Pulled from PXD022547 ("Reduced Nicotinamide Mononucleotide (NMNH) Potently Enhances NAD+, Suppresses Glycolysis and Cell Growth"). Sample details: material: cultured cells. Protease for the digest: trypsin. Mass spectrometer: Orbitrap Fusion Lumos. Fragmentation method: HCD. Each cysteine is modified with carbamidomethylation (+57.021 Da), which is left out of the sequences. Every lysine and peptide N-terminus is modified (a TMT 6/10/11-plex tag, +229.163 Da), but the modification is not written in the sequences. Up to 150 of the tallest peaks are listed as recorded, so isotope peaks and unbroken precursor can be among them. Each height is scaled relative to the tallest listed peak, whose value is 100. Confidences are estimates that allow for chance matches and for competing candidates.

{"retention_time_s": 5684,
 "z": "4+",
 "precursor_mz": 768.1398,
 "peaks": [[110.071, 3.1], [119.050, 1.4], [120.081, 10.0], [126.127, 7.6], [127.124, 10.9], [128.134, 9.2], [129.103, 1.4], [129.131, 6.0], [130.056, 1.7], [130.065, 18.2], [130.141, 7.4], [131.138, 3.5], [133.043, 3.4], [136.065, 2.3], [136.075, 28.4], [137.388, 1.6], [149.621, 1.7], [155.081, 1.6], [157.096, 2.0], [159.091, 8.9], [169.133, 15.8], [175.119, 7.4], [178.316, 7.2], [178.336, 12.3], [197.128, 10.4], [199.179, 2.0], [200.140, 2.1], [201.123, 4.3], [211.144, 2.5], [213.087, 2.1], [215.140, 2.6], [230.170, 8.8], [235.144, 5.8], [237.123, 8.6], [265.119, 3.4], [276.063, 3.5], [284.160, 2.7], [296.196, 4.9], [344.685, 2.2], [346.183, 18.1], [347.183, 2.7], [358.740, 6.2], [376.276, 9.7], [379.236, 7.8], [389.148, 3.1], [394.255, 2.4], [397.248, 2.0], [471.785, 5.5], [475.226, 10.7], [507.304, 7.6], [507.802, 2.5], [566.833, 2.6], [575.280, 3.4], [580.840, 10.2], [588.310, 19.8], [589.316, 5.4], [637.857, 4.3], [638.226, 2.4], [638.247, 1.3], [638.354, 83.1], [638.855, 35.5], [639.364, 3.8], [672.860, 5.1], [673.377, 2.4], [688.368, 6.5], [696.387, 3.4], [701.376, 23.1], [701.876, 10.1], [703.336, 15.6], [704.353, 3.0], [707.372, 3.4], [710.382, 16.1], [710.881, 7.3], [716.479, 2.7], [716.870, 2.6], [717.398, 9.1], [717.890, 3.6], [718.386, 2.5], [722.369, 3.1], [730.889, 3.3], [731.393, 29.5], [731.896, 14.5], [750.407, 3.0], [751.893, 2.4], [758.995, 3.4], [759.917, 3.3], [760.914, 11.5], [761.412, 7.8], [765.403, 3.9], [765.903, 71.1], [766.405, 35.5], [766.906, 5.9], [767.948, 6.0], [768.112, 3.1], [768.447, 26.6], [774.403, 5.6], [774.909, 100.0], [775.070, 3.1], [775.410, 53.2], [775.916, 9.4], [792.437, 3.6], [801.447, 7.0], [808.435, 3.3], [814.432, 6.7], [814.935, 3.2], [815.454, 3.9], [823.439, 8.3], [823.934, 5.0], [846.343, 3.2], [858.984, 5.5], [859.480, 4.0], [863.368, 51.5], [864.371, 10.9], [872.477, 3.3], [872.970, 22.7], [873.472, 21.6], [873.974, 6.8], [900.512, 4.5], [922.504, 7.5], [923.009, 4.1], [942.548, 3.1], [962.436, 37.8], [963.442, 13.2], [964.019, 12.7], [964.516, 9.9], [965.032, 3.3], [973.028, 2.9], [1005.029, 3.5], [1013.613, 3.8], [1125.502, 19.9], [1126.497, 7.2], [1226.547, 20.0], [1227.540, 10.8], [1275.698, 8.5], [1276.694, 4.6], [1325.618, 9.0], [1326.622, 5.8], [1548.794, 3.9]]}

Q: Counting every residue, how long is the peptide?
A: A total of 22 residues.

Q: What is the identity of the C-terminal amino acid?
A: Arginine, written R.

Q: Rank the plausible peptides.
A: KEPEAFDWSPVVTYVCDLEGNR (99%)

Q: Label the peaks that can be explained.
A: imm(F) (120.081) | tag reporter (126.127) | tag reporter (127.124) | tag reporter (128.134) | tag reporter (129.131) | tag reporter (130.141) | tag reporter (131.138) | imm(C(cam)) (133.043) | imm(Y) (136.075) | imm(W) (159.091) | int(PV-CO) (169.133) | y1 (175.119) | int(PV) (197.128) | int(VT) (201.123) | cleaved tag (230.170) | int(TY-CO) (237.123) | int(TY) (265.119) | int(CD) (276.063) | int(SPV) (284.160) | int(PVV) (296.196) | y3 (346.183) | y3 isotope (347.183) | b2++ (358.740) | int(DWS) (389.148) | int(PVVT) (397.248) | b4++ (471.785) | y4 (475.226) | b5++ (507.304) | b5++ isotope (507.802) | b6++ (580.840) | y5 (588.310) | y5 isotope (589.316) | b7++ (638.354) | b7++ isotope (638.855) | y6 (703.336) | b8++ (731.393) | b8++ isotope (731.896) | b9-H2O++ (765.903) | b9-H2O++ isotope (766.405) | b9-H2O++ 2nd isotope (766.906) | b9++ (774.909) | b9++ isotope (775.410) | b9++ 2nd isotope (775.916) | b10-H2O++ (814.432) | b10-H2O++ isotope (814.935) | b10++ (823.439) | b10++ isotope (823.934) | y7-NH3 (846.343) | y7 (863.368) | y7 isotope (864.371) | b11++ (872.970) | b11++ isotope (873.472) | b11++ 2nd isotope (873.974) | b12++ (922.504) | b12++ isotope (923.009) | y8 (962.436) | y8 isotope (963.442) | b13-H2O++ (964.019) | b13-H2O++ isotope (964.516) | b13++ (973.028) | b5 (1013.613) | y9 (1125.502) | y9 isotope (1126.497) | y10 (1226.547) | y10 isotope (1227.540) | b7 (1275.698) | b7 isotope (1276.694) | y11 (1325.618) | y11 isotope (1326.622)
Probable co-eluting peptide: GCQLLVYPGAFNLTTGPAHWELLQR/4 at m/z 768.41, with b3 (575.280) | b4 (688.368) | b5 (801.447) | b6 (900.512)